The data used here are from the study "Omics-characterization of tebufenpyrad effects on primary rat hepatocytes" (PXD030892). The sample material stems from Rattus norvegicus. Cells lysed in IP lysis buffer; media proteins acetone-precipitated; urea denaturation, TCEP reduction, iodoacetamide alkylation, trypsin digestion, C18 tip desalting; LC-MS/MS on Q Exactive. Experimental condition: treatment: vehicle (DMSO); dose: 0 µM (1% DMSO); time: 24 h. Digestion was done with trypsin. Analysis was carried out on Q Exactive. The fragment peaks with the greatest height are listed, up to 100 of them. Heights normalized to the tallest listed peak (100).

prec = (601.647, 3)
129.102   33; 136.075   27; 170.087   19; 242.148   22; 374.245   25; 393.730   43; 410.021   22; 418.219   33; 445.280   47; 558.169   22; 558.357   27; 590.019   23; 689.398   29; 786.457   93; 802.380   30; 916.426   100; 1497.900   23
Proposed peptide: NFRPGTENTPMIAGLGK
Conf.: 99%
Chemical formula: C78H127N23O24S
Explained intensity: 78%
Bonds covered: 8 of 16
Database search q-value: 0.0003
Peak labels:
916.426  b8
786.457  y8
445.280  y5
393.730  y8^2+
418.219  b3
129.102  y1-H2O
802.380  b7
689.398  y7
558.357  y6
374.245  y4
242.148  int IAG